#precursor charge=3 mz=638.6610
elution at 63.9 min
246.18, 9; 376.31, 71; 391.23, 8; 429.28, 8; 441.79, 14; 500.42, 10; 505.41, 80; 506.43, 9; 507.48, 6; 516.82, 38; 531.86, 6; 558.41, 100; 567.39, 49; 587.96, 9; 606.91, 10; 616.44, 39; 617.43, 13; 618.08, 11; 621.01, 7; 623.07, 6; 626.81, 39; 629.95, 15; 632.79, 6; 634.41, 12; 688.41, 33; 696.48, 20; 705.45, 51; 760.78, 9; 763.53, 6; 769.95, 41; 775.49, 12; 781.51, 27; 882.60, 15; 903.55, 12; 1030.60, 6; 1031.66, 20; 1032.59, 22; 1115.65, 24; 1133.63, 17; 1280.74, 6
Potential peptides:
1) [+229.1629]-QAAGMSQETFEEK[+229.1629]	99%
Modified residues: a TMT 6/10/11-plex tag on the N-terminus and a TMT 6/10/11-plex tag on K13
Elemental formula: C76[13C]8H134N18[15N]2O28S
Precursor mass error: +0.3 ppm
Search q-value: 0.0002
Protein match: Microcephalin (MCPH1, Q8NEM0)
Protein's organism: Homo sapiens
Neutral mass: 1912.961 Da
Peaks accounted for:
246.18, 9 = unassigned; 376.31, 71 = y1; 391.23, 8 = y4^2; 429.28, 8 = b2; 441.79, 14 = y5^2; 500.42, 10 = b3; 505.41, 80 = y2; 506.43, 9 = unassigned; 507.48, 6 = unassigned; 516.82, 38 = b8^2; 531.86, 6 = unassigned; 558.41, 100 = b9-18^2; 567.39, 49 = b9^2; 587.96, 9 = unassigned; 606.91, 10 = unassigned; 616.44, 39 = y3-18; 617.43, 13 = unassigned; 618.08, 11 = unassigned; 621.01, 7 = unassigned; 623.07, 6 = unassigned; 626.81, 39 = unassigned; 629.95, 15 = unassigned; 632.79, 6 = precursor-18^3; 634.41, 12 = y3; 688.41, 33 = b5; 696.48, 20 = b11-18^2; 705.45, 51 = b11^2; 760.78, 9 = unassigned; 763.53, 6 = y4-18; 769.95, 41 = b12^2; 775.49, 12 = b6; 781.51, 27 = y4; 882.60, 15 = y5; 903.55, 12 = b7; 1030.60, 6 = unassigned; 1031.66, 20 = unassigned; 1032.59, 22 = b8; 1115.65, 24 = b9-18; 1133.63, 17 = b9; 1280.74, 6 = b10

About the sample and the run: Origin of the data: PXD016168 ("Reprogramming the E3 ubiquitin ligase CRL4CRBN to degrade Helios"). Sample source (organism): Homo sapiens. Experimental condition: run type: fraction series; strain: Jurkat; material: cells; health: T-cell acute lymphoblastic leukemia cell line; time: 4 hours; tmt channels: vehicle (DMSO) x3, ALV1 1 µM, ALV2 1 µM; fraction: 20. The proteins were cleaved with trypsin. The peptide ions were fragmented by CID; the mass spectrometer was Orbitrap Fusion Lumos. Fragment tolerance: 0.5 m/z.